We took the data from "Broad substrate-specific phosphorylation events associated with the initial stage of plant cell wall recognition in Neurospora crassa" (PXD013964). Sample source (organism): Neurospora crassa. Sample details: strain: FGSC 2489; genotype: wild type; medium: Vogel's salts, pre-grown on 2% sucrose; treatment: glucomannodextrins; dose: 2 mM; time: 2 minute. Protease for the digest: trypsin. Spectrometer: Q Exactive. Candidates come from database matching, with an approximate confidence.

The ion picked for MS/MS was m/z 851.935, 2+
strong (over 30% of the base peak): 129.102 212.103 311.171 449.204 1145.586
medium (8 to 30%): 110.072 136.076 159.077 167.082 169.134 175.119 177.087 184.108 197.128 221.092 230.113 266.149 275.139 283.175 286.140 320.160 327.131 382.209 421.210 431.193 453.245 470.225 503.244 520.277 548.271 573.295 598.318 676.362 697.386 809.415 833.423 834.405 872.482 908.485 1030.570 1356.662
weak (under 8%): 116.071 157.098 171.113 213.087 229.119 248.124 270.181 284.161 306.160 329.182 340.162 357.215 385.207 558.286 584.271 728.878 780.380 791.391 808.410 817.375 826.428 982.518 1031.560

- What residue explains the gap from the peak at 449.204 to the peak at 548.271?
  Gap: 99.067 | Match: valine (V) | Residue mass: 99.068

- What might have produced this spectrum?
  YGVEVKPVSADPNVASA (prob. 0.99)

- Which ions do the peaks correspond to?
  177.087 (y2), 248.124 (y3), 558.286 (y6), 221.092 (b2), 320.160 (b3), 449.204 (b4), 548.271 (b5), 676.362 (b6), 872.482 (b8), 1030.570 (b10), 1145.586 (b11), 573.295 (b11++), 1356.662 (b13), 159.077 (y2-H2O), 230.113 (y3-H2O), 329.182 (y4-H2O), 431.193 (b4-H2O), 421.210 (a4), 520.277 (a5), 266.149 (internal PVS-H2O), 284.161 (internal PVS), 286.140 (internal GVE), 311.171 (internal PNV), 327.131 (internal DPN), 357.215 (internal EVK), 382.209 (internal PNVA), 385.207 (internal GVEV), 470.225 (internal PVSAD), 136.076 (imm. Y)